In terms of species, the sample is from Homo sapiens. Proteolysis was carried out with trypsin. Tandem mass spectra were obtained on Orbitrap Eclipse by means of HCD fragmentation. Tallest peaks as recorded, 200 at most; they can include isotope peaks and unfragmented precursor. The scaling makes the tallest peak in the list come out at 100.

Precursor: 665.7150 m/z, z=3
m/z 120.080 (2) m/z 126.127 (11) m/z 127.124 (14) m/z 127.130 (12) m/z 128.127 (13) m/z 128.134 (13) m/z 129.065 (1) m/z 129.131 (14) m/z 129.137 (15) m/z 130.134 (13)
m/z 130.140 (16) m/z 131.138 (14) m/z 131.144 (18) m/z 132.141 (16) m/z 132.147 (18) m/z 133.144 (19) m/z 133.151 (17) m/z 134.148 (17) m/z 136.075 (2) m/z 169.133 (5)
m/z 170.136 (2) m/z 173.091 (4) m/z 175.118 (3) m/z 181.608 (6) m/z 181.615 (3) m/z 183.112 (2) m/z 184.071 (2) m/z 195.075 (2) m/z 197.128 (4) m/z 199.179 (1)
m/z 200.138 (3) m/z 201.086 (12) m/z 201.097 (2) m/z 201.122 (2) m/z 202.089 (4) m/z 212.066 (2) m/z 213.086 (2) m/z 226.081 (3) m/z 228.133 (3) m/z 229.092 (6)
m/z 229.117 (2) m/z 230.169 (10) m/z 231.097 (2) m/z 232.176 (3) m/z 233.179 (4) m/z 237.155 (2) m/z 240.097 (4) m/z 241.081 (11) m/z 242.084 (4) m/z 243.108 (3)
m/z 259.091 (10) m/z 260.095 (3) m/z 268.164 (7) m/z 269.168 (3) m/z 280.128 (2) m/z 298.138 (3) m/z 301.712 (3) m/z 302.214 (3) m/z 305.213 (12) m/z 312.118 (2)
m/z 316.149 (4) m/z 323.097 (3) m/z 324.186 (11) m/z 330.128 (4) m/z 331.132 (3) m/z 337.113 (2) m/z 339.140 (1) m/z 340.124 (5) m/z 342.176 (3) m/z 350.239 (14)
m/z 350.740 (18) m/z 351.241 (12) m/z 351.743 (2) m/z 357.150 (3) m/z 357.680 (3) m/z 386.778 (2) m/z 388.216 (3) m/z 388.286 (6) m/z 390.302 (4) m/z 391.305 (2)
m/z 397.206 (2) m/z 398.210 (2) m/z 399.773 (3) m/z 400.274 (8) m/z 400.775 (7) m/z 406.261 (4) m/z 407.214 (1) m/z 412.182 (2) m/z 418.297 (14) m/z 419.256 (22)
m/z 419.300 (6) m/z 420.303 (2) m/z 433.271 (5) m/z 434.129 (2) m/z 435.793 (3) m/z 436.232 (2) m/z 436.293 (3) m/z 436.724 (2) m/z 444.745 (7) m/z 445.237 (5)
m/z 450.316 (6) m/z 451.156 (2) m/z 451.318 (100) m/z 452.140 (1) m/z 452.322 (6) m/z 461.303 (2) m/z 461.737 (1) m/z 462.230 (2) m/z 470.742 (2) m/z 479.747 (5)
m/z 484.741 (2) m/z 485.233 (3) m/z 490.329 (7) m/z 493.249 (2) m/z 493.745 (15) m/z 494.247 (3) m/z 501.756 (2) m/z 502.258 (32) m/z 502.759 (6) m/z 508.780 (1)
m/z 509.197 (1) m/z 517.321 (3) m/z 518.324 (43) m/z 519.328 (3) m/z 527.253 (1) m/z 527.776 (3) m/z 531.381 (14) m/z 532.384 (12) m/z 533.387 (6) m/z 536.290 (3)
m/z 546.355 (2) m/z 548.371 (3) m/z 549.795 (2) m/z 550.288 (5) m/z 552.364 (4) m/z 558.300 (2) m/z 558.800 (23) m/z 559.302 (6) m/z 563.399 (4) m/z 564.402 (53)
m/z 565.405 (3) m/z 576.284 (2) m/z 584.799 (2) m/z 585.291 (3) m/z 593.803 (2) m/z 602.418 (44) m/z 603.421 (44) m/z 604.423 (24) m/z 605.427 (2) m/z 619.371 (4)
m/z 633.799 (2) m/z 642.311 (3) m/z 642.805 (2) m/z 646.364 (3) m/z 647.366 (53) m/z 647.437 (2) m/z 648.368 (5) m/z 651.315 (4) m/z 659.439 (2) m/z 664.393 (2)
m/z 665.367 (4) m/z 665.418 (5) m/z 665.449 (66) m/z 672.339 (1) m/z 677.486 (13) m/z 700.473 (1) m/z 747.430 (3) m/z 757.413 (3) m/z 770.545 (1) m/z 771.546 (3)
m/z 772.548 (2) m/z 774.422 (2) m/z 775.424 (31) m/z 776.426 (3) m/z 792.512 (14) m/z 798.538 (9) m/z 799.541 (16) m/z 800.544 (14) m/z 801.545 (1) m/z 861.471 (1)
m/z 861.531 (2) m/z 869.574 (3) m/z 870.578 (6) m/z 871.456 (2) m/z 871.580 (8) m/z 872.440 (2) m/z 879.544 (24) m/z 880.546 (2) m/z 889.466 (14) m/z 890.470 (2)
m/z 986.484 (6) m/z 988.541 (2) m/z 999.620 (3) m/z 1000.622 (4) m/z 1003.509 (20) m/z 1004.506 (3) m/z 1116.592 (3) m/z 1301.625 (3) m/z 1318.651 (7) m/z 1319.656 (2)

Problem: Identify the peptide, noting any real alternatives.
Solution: (tmtpro)-NVEQNNLSDLIK(tmtpro) (99%)

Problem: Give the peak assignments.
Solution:
- y1, 451.318
- y2, 564.402
- y3, 677.486
- y4, 792.512
- y5, 879.544
- b1, 419.256
- b2, 518.324
- b3, 647.366
- b4, 775.424
- b5, 889.466
- b6, 1003.509
- b7, 1116.592
- b9, 1318.651
- y5-18, 861.531
- b4-18, 757.413
- b5-18, 871.456
- b5-17, 872.440
- b6-17, 986.484
- b9-17, 1301.625
- a2, 490.329
- a3, 619.371
- a4, 747.430
- a5, 861.471
- internal LS-18, 183.112
- internal NL-28, 200.138
- internal NN-28, 201.097
- internal LS, 201.122
- internal NL, 228.133
- internal NN, 229.092
- internal VE, 229.117
- internal QN, 243.108
- internal LSD-18, 298.138
- internal LSD, 316.149
- internal NNL, 342.176
- internal QNN, 357.150
- whole tag, 305.213
- reporter ion, 126.127
- reporter ion, 127.124
- reporter ion, 127.130
- reporter ion, 128.127
- reporter ion, 128.134
- reporter ion, 129.131
- reporter ion, 129.137
- reporter ion, 130.134
- reporter ion, 130.140
- reporter ion, 131.138
- reporter ion, 131.144
- reporter ion, 132.141
- reporter ion, 132.147
- reporter ion, 133.144
- reporter ion, 133.151
- reporter ion, 134.148
- y1+i, 452.322
- b2+i, 519.328
- y2+i, 565.405
- b3+i, 648.368
- b4+i, 776.426
- y5+i, 880.546
- b5+i, 890.470
- b6+i, 1004.506
- b9+i, 1319.656